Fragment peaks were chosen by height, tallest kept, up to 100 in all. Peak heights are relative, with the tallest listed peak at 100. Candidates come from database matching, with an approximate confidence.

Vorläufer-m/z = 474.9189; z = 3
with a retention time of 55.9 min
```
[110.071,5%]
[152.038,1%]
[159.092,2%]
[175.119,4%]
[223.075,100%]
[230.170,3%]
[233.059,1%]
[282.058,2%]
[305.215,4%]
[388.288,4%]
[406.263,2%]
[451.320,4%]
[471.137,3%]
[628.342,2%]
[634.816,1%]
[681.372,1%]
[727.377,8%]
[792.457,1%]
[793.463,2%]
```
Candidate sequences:
#1 [TMTpro]-RADSDNWVR 0.60
Neutral mass: 1421.735 Da
Peak assignments:
305.215: tag ion
175.119: y1
159.092: Imm-W

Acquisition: The sample material stems from Homo sapiens. Proteins were digested with trypsin. Run on Orbitrap Exploris 480, fragmented with HCD.